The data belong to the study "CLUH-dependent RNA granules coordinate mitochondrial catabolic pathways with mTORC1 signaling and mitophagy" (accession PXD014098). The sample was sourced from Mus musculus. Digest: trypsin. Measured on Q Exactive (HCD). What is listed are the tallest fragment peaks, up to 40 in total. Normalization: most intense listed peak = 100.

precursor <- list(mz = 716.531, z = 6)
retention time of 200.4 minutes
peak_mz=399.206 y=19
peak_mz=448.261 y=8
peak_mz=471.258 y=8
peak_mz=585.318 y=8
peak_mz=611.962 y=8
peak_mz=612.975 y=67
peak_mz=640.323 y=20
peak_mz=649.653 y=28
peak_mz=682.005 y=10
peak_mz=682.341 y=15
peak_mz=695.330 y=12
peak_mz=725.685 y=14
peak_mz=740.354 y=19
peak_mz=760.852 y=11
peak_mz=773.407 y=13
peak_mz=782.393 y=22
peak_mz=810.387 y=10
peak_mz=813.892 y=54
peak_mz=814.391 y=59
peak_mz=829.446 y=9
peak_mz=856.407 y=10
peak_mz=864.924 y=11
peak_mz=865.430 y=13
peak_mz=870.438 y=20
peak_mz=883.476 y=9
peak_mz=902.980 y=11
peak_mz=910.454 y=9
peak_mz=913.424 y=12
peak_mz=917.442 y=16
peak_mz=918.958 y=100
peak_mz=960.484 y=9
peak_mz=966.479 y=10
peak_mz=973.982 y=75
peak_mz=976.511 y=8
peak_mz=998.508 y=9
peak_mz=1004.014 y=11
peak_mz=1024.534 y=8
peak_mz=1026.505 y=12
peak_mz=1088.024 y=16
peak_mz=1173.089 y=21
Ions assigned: 448.26 [y4]; 585.32 [y5]; 883.48 [y8]; 998.51 [y9]; 740.35 [y13++]; 813.89 [y14++]; 870.44 [y15++]; 918.96 [y16++]; 612.98 [y16+++]; 1004.01 [y18++]; 856.41 [b9]; 913.42 [b10]; 1026.51 [b11]; 695.33 [b14++]; 917.44 [b18++]; 611.96 [b18+++]; 973.98 [b19++]; 649.65 [b19+++]; 682.01 [b20+++]; 1088.02 [b21++]; 725.69 [b21+++]; 1173.09 [b23++]; 782.39 [b23+++]; 910.45 [y16-NH3++]; 966.48 [y17-H2O++]; 399.21 [int. GIPM]; 682.34 [b20+++ iso1]; 814.39 [y14++ iso1]
Proposed sequence: AFVTHGGAN[+0.9840]GLYEAIHHGIPMIGIPLFSEQHDNIAHMVAK - 80%; other - 20%
Measured neutral mass: 4293.142 Da